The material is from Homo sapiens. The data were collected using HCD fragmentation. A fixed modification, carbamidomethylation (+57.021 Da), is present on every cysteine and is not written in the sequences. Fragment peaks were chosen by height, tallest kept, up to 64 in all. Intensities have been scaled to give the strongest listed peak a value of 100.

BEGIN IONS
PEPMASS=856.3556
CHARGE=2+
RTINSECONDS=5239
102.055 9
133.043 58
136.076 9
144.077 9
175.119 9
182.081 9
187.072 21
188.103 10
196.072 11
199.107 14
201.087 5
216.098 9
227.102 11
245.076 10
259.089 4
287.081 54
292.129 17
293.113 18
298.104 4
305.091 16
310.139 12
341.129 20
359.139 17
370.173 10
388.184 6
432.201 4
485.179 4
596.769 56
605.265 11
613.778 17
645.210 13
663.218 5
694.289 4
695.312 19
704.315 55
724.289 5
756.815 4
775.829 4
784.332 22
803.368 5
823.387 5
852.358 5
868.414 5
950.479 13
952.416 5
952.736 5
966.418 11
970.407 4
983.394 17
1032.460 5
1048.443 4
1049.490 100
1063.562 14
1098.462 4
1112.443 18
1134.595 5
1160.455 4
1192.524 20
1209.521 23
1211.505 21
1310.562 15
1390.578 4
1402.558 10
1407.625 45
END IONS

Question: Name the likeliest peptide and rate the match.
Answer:
1) GSCPTCPEDRLEQY | 0.99

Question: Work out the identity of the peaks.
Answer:
102.055  immonium E
133.043  immonium C(cam)
136.076  immonium Y
182.081  y1
199.107  int PT
227.102  int PE
245.076  int ED
287.081  b3-H2O
292.129  y2-H2O
293.113  y2-NH3
305.091  b3
310.139  y2
341.129  int CPT-H2O
359.139  int CPT
485.179  b5-H2O
605.265  y9^2
645.210  b6-H2O
663.218  b6
695.312  y11-H2O^2
704.315  y11^2
756.815  b13-H2O^2
775.829  y12-NH3^2
784.332  y12^2
823.387  y6
1032.460  y8-NH3
1049.490  y8
1160.455  b10
1209.521  y9
1310.562  y10
1390.578  y11-NH3
1402.558  b12
1407.625  y11

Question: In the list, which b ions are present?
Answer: b3, b6, b10 and b12.

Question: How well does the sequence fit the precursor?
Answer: By calculation the m/z is 856.3562, which means an error of -0.7 ppm.